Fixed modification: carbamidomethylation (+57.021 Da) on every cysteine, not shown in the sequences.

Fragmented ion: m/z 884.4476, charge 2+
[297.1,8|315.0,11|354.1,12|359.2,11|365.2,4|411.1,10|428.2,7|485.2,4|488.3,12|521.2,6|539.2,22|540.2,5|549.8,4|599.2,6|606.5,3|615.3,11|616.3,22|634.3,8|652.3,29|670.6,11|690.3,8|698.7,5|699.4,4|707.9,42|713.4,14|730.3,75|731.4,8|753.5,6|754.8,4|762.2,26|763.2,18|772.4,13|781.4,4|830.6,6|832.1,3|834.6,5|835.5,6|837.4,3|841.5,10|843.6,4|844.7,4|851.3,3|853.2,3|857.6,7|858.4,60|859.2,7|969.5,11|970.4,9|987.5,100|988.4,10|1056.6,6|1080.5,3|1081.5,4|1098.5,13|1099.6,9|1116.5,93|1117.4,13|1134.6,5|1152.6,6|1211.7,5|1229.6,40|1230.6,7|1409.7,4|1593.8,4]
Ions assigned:
- 354.1: b3
- 359.2: y3
- 411.1: b4
- 485.2: y8-18^2
- 488.3: y4
- 521.2: b5-18
- 539.2: b5
- 540.2: b5 iso1
- 549.8: y9-18^2
- 599.2: y5-17
- 615.3: y10^2
- 616.3: y5
- 634.3: b6-18
- 652.3: b6
- 670.6: y11-18^2
- 707.9: y12^2
- 713.4: y6-17
- 730.3: y6
- 731.4: y6 iso1
- 772.4: y13^2
- 781.4: b7
- 841.5: y7-17
- 858.4: y7
- 969.5: y8-18
- 987.5: y8
- 988.4: y8 iso1
- 1098.5: y9-18
- 1099.6: y9-18 iso1
- 1116.5: y9
- 1117.4: y9 iso1
- 1134.6: b10-18
- 1152.6: b10
- 1211.7: y10-18
- 1229.6: y10
- 1230.6: y10 iso1
- 1409.7: b12
- 1593.8: b14
Rank 1: [Gln->pyro-Glu]-QLEGQLEEKNQELAR, 0.99
Mods: cyclisation to pyroglutamate on the N-terminus | Molecular formula: C74H122N22O28 | Calculated monoisotopic mass: 1766.8799 Da | Precursor error: +0.4 ppm | Explained intensity: 80% | Bonds covered: 12 of 14 | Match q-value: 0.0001 | Measured neutral mass: 1766.881 Da | Order not fixed by the main ion series: Q1-L2, L13-A14

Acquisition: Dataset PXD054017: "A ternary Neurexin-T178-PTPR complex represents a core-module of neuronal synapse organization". The study's record names Mus musculus and Rattus norvegicus. Digest: trypsin. Peptide fragmentation: CID. Low-resolution MS/MS; allow 0.5 m/z on fragment masses.